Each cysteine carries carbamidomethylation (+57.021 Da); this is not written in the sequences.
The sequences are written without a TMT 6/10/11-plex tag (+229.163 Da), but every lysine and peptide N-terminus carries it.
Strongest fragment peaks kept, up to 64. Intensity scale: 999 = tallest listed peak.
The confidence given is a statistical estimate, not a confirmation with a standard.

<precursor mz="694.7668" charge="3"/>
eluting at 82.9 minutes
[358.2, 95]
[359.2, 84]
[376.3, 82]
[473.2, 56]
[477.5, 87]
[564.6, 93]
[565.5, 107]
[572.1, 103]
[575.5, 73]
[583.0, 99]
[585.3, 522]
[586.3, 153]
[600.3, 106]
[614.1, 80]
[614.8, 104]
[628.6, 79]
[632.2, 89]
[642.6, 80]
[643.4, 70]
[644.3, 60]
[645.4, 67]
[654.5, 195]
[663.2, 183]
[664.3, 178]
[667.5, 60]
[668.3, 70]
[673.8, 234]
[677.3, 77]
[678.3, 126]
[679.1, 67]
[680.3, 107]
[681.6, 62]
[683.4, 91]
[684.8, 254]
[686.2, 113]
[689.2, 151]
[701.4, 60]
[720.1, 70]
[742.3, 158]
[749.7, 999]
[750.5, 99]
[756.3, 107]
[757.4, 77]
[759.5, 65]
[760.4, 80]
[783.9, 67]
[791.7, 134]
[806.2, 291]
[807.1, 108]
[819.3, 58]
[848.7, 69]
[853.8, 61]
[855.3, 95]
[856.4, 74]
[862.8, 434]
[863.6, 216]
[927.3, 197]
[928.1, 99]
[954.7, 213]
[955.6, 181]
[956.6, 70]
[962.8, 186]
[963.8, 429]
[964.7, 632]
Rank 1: unassigned

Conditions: In terms of species, the sample is from Homo sapiens. Proteolysis: trypsin. For these measurements the instrument was Orbitrap Fusion Lumos and fragmentation was done by CID. The fragment scans are low resolution (about ±0.5 m/z).